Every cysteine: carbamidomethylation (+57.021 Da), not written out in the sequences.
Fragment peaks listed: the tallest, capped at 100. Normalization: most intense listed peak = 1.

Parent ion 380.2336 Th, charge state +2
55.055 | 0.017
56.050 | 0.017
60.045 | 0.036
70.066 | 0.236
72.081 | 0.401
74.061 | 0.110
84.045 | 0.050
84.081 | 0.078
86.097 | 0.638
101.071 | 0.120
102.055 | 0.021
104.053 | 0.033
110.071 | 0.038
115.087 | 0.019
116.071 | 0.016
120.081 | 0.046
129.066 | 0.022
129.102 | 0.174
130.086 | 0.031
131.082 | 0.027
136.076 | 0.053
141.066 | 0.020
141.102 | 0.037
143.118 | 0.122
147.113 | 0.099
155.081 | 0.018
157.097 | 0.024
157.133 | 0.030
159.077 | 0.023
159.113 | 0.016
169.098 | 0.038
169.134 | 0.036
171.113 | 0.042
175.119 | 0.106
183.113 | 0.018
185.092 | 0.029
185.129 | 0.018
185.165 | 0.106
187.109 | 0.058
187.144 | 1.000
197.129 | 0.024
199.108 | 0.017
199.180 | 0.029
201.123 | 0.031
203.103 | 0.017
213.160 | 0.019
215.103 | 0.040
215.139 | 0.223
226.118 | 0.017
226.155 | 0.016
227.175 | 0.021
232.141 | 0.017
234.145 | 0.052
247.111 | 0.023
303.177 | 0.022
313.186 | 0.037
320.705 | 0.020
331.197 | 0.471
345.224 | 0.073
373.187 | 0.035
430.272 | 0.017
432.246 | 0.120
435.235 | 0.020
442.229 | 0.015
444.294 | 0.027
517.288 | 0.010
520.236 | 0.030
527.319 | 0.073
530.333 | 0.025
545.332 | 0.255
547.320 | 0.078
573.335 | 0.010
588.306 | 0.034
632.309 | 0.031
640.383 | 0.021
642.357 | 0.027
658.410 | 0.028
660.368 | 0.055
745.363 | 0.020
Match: TLLTPSK [0.95]
PTMs: none | Molecular formula: C34H62N8O11 | Monoisotopic mass: 758.4538 Da | Mass error: -1.5 ppm | Measured neutral mass: 758.453 Da | Residues whose order the peaks leave open: none
Annotated peaks:
- imm(S), 60.045
- imm(P), 70.066
- a1+, 74.061
- imm(K-NH3), 84.081
- imm(L/I), 86.097
- y1-H2O+, 129.102
- y1-NH3+, 130.086
- y1+, 147.113
- internal PS-CO, 157.097
- internal TP-CO, 171.113
- internal PS, 185.092
- a2+, 187.144
- b2-H2O+, 197.129
- internal TP, 199.108
- internal LL-CO, 199.180
- b2+, 215.139
- internal LL, 227.175
- y2+, 234.145
- y3-H2O+, 313.186
- y6-H2O++, 320.705
- y3+, 331.197
- y4+, 432.246
- y5-H2O+, 527.319
- y5+, 545.332
- y6+, 658.410

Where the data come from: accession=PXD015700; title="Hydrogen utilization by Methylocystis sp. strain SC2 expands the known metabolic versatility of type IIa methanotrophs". The analysed material came from Methylocystis hydrogenophila. Conditions of this sample: strain: SC2; material: cells. The enzyme used for digestion was trypsin. The instrument in this experiment was Q Exactive.